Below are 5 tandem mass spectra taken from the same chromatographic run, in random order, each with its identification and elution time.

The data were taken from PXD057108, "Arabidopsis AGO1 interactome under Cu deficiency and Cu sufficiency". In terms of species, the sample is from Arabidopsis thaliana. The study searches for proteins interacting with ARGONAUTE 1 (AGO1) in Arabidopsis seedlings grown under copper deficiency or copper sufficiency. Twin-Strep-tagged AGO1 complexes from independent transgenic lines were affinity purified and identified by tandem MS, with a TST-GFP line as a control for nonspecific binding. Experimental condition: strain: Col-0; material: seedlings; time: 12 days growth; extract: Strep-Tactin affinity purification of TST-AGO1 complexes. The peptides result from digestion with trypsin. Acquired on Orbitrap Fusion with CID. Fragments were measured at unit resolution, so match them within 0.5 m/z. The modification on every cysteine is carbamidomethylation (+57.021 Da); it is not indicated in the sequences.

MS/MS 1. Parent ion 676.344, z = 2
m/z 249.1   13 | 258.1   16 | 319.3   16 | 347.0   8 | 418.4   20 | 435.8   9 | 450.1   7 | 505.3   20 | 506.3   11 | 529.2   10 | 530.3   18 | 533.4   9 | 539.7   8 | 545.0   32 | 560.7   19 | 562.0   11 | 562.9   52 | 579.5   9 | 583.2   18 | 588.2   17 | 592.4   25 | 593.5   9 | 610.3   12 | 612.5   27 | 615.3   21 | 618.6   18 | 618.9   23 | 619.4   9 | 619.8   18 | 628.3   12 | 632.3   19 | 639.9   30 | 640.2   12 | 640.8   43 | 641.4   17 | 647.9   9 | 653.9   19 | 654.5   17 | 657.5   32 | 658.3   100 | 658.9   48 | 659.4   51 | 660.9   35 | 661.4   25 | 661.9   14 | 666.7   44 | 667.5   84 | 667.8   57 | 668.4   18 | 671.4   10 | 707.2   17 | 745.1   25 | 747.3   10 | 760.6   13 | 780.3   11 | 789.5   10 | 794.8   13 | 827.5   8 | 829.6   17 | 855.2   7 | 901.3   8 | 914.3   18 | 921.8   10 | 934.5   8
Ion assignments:
m/z 258.1: b3
m/z 505.3: y5
m/z 533.4: b6
m/z 592.4: y6
m/z 593.5: y6 iso1
m/z 661.4: b7
m/z 667.5: precursor-H2O++
m/z 934.5: b10
Top hit: SVASSTQVSSPSSK, 98%
tR = 21.8 min

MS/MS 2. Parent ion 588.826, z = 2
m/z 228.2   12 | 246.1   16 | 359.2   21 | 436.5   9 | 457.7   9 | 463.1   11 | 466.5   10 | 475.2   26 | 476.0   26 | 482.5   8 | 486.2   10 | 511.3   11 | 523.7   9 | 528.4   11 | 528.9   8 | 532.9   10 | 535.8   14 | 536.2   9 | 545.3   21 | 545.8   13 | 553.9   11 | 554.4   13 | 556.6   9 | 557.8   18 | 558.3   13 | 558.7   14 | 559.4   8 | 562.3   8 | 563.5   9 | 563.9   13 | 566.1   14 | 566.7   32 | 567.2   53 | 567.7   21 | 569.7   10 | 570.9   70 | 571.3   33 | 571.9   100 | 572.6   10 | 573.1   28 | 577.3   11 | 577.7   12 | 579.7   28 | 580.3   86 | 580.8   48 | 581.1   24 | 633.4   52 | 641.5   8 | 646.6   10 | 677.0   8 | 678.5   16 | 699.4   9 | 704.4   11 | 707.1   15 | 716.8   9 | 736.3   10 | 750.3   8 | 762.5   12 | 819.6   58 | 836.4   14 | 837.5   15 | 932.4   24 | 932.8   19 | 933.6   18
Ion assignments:
m/z 228.2: b2
m/z 562.3: y5-NH3
m/z 579.7: precursor-H2O++
m/z 580.8: precursor-NH3++
m/z 678.5: y6
m/z 836.4: y8
Top hit: LNLSAVIM(+15.99)GSR, 99%
tR = 50.8 min

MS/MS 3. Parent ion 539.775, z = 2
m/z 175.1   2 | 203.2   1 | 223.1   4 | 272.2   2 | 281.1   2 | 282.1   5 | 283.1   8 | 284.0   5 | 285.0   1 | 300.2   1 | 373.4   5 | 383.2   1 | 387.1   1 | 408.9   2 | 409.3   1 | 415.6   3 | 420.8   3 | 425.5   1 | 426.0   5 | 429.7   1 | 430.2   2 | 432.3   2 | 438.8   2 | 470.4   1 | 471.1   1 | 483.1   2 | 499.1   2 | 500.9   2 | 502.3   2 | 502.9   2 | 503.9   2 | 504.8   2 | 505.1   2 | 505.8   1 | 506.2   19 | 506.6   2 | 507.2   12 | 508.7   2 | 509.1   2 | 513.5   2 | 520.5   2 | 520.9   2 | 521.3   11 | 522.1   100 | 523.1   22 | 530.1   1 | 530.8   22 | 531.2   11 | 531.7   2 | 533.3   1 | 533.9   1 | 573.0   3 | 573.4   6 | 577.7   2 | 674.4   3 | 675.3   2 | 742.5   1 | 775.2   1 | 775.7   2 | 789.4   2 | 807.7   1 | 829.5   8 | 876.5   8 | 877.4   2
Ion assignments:
m/z 272.2: y2
m/z 373.4: y3
m/z 438.8: y8++
m/z 502.3: y4
m/z 506.2: b5
m/z 530.8: precursor-H2O++
m/z 573.4: y5
m/z 674.4: y6
m/z 789.4: b8-H2O
m/z 876.5: y8
m/z 877.4: y8 iso1
Top hit: TTTTTAETPR, 99%
tR = 18.5 min

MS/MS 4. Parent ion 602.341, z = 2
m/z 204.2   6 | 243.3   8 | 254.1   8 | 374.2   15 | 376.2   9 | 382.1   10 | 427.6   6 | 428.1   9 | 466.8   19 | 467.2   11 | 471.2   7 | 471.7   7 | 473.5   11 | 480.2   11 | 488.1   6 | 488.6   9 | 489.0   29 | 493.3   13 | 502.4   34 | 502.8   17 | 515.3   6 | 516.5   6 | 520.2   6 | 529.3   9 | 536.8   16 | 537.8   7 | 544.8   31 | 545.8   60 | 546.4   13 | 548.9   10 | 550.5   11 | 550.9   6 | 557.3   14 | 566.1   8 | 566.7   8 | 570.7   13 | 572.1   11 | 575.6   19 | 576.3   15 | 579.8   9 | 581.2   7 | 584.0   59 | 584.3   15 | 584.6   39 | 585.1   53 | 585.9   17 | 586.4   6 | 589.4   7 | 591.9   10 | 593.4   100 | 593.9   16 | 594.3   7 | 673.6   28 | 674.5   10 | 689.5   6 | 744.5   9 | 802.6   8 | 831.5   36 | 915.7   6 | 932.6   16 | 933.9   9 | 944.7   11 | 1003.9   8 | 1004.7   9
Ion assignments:
m/z 254.1: b3-H2O
m/z 374.2: y3
m/z 473.5: y4
m/z 502.4: y10++
m/z 545.8: y11++
m/z 584.3: b7-H2O or y5-H2O
m/z 593.4: precursor-H2O++
m/z 673.6: y6
m/z 674.5: y6 iso1
m/z 744.5: y7
m/z 802.6: a9
m/z 831.5: y8
m/z 932.6: y9
Top hit: ISATSAAEVAKR, 99%
tR = 25.3 min

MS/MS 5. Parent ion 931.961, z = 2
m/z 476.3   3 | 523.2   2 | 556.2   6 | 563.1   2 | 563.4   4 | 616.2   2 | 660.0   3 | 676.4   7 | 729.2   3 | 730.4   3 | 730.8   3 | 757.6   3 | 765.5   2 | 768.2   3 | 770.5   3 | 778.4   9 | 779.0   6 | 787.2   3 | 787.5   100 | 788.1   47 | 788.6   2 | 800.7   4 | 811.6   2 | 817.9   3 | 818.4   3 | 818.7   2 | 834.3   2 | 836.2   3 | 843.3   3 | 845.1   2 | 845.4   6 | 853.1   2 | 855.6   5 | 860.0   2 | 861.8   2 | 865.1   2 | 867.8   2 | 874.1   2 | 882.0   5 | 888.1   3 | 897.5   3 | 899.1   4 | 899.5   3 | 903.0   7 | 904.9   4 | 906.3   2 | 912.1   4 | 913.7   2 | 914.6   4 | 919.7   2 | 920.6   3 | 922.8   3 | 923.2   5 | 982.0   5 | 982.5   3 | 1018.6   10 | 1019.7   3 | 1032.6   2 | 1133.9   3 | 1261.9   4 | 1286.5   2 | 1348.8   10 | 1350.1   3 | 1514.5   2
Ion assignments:
m/z 476.3: y4
m/z 563.4: y5
m/z 676.4: y6
m/z 778.4: y14-H2O++
m/z 787.5: y14++
m/z 845.4: b8
m/z 899.5: y8-H2O
m/z 1018.6: y9
m/z 1019.7: y9 iso1
m/z 1348.8: y12
Top hit: SSDPKSQDTQLLSATER, 99%
tR = 32.9 min